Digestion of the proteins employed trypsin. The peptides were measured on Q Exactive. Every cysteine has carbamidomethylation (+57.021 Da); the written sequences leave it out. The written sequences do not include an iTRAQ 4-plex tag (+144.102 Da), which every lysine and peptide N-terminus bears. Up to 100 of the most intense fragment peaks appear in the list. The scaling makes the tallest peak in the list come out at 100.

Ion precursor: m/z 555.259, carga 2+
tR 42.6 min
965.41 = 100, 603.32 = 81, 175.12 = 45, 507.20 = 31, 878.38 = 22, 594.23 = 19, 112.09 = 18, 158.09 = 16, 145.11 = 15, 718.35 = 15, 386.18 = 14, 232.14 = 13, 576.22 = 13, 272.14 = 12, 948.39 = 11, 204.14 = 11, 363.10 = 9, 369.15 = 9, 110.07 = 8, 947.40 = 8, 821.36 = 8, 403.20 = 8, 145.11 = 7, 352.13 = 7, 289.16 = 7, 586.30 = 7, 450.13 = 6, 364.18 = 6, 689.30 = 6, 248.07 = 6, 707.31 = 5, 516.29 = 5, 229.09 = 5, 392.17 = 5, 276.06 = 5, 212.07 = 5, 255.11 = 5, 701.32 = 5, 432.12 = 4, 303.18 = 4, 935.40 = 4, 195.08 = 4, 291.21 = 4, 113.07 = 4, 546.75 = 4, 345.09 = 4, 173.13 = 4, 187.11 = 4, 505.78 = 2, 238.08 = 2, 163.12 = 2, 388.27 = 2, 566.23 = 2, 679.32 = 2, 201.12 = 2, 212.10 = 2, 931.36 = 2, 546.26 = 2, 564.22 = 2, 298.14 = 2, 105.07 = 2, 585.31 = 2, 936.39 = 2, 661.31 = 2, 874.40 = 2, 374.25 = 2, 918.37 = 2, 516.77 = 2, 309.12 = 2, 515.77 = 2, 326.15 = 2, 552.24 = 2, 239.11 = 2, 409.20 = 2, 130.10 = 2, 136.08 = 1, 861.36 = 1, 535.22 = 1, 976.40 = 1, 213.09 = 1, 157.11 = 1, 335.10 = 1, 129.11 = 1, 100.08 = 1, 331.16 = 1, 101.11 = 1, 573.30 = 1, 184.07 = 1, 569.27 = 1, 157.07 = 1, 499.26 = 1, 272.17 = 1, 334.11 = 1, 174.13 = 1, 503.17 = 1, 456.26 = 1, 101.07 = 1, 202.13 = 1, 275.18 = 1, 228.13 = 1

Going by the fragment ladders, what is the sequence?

Converting the precursor at m/z 555.259 (2+) to neutral mass gives 1108.503 Da.

y ions in order from the C-terminus, measured from water plus a proton (19.018):
y1 175.12: +156.10 = R
y2 289.16: +114.04 = N
y3 403.20: +114.04 = N
y4 516.29: +113.09 = L/I
y5 603.32: +87.03 = S
y6 718.35: +115.03 = D
y7 878.38: +160.03 = C(+57.02)
Whole peptide (MH+) minus the last y ion: 231.13 = S with the terminal +144.10

b ladder, starting at 1.007 for a proton, read from the N-terminus:
b1 232.14: +231.13 = S with the terminal +144.10
b2 392.17: +160.03 = C(+57.02)
b3 507.20: +115.03 = D
b4 594.23: +87.03 = S
b5 707.31: +113.08 = L/I
b6 821.36: +114.05 = N
b7 935.40: +114.04 = N
From the last b ion to the whole peptide (MH+ - H2O): 156.10 = R

The peptide matched here is SCDSLNNR; its mass is calculated as 1108.505 Da. The steps do not tell L from I, so the letters chosen there are not shown by the ladders.

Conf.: 99%
Ions assigned:
| m/z | ion |
|---|---|
| 603.32 | y5+ |
| 175.12 | y1+ |
| 507.20 | b3+ |
| 878.38 | y7+ |
| 594.23 | b4+ |
| 112.09 | R-NH3 immonium |
| 158.09 | y1-NH3+ |
| 145.11 | whole tag |
| 718.35 | y6+ |
| 386.18 | y3-NH3+ |
| 232.14 | b1+ |
| 576.22 | b4-H2O+ |
| 272.14 | y2-NH3+ |
| 204.14 | a1+ |
| 363.10 | CDS internal |
| 821.36 | b6+ |
| 403.20 | y3+ |
| 289.16 | y2+ |
| 586.30 | y5-NH3+ |
| 364.18 | a2+ |
| 689.30 | b5-H2O+ |
| 248.07 | CD-CO internal |
| 707.31 | b5+ |
| 516.29 | y4+ |
| 229.09 | NN internal |
| 392.17 | b2+ |
| 276.06 | CD internal |
| 701.32 | y6-NH3+ |
| 935.40 | b7+ |
| 546.75 | p-NH3++ |
| 345.09 | CDS-H2O internal |
| 173.13 | SL-CO internal |
| 566.23 | a4+ |
| 679.32 | a5+ |
| 201.12 | SL internal |
| 546.26 | p-H2O++ |
| 585.31 | y5-H2O+ |
| 918.37 | b7-NH3+ |
| 861.36 | y7-NH3+ |
| 157.11 | y1-H2O+ |
| 129.11 | R immonium |
| 499.26 | y4-NH3+ |
| 228.13 | LN internal |